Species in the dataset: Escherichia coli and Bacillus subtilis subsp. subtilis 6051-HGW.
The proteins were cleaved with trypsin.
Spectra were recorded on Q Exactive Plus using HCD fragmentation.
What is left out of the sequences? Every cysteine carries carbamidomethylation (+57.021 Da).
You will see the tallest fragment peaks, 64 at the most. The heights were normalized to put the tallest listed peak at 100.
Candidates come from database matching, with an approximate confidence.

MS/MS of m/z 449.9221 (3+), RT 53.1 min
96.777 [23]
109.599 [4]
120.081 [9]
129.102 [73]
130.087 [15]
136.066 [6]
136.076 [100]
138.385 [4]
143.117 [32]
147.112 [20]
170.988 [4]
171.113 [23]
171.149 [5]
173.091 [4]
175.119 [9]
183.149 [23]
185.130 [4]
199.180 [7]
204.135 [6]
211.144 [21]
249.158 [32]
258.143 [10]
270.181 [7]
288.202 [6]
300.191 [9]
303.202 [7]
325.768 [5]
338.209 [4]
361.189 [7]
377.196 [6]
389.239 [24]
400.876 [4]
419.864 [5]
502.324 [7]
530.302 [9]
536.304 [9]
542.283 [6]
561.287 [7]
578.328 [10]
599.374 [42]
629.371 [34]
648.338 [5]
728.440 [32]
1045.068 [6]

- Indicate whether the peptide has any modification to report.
  Nope.

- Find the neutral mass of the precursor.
  Subtract 1.00728 from the m/z and multiply the result by 3: 1346.744 Da.

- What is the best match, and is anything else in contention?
  YLKDQTPLLEK (99%)

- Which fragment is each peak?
  129.102 is y1-H2O+, 130.087 is y1-NH3+, 136.076 is imm Y, 147.112 is y1+, 183.149 is int. PL-CO, 211.144 is int. PL, 249.158 is a2+, 258.143 is y2-H2O+, 300.191 is y5++, 389.239 is y3+, 502.324 is y4+, 536.304 is y9++, 599.374 is y5+, 648.338 is b5+

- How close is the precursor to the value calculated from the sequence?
  Using the theoretical m/z of 449.9221, one obtains an error of -0.1 ppm.